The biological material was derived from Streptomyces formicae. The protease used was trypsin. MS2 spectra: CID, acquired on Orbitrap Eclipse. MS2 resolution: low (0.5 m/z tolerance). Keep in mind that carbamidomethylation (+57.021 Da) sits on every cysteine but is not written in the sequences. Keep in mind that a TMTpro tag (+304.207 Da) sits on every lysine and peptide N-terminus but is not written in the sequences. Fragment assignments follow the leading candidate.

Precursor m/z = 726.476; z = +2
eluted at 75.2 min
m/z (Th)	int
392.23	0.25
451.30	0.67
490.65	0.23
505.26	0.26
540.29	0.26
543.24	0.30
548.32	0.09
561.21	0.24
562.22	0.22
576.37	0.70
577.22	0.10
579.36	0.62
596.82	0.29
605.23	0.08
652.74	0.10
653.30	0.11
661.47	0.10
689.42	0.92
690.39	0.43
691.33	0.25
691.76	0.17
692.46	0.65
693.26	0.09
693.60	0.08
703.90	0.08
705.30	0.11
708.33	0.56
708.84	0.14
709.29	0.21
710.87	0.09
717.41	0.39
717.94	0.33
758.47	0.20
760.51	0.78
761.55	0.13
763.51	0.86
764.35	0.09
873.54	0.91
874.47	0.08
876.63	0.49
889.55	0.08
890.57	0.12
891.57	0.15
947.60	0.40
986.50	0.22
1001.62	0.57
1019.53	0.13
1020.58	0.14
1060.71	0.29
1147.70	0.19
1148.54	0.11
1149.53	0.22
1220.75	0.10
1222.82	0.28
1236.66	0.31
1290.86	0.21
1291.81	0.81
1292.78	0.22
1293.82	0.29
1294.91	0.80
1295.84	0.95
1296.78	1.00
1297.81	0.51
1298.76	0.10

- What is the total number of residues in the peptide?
  Number of residues: 8.

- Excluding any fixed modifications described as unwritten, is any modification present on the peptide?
  No, none.

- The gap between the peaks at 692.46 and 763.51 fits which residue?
  Subtraction gives 71.05, which matches the residue mass of alanine (A) (71.04).

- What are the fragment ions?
  451.30 is y1 +K | 579.36 is y2 +Q | 692.46 is y3 +L | 763.51 is y4 +A | 876.63 is y5 +L | 947.60 is y6 +A | 1060.71 is y7 +L | 392.23 is b1 +S | 505.26 is b2 +L | 576.37 is b3 +A | 689.42 is b4 +L | 760.51 is b5 +A | 873.54 is b6 +L | 1001.62 is b7 +Q | 548.32 is a3 | 661.47 is a4 | 717.41 is precursor-H2O++ | 577.22 is b3 iso1 | 690.39 is b4 iso1 | 693.26 is y3 iso1 | 761.55 is b5 iso1 | 764.35 is y4 iso1 | 874.47 is b6 iso1

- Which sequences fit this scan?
  SLALALQK, near certain

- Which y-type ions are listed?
  y1, y2, y3, y4, y5, y6 and y7.

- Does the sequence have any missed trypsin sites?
  No.

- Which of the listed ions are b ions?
  b1, b2, b3, b4, b5, b6 and b7.